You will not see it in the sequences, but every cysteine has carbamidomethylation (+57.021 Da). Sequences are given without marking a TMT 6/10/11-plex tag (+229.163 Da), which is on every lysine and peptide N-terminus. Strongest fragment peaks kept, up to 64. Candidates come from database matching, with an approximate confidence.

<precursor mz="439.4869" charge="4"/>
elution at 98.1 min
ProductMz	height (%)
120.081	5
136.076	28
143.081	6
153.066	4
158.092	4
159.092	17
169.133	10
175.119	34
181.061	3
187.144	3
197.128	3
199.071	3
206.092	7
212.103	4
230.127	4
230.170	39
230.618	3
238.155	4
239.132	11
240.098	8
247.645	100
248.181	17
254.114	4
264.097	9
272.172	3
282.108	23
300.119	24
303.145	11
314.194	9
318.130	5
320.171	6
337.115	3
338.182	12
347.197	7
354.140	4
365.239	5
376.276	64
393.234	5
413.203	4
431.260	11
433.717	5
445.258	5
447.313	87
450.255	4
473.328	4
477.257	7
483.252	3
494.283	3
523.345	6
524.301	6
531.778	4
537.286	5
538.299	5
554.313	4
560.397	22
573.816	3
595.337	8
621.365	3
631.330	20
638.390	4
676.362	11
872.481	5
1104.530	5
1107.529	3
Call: YGSRPVWADYRR
Estimated probability: 99%
Modified residues: only the fixed ones; Cleavages seen: 10 of 11; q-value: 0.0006; Protein: Small ribosomal subunit protein mS40 (MRPS18B, Q9Y676); Protein positions: 68-79; Species: Homo sapiens; Observed mass: 1753.918 Da; Stretches of unproven order: Y10-R11
Interpreted peaks:
mz,ion
136.076,immonium Y
158.092,y1-NH3
159.092,immonium W
175.119,y1
230.170,whole tag
239.132,y3-NH3^2
247.645,y3^2
314.194,y2-NH3
347.197,b4^2
365.239,a1
393.234,b1
433.717,y6^2
445.258,b6^2
450.255,b2
477.257,y3-NH3
483.252,y7^2
494.283,y3
531.778,y8^2
537.286,b3
538.299,b7^2
573.816,b8^2
631.330,b9^2
676.362,b4-NH3
872.481,b6-NH3

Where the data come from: Organism of origin: Homo sapiens. Sample details: material: lung tissue; clinical group: never-smoker lung adenocarcinoma without EGFR or ALK alteration; extract: tryptic peptides, high-pH reversed-phase fraction, global proteome; fraction: 3. Protease for the digest: trypsin. The spectra come from Q Exactive, and fragmentation was by HCD.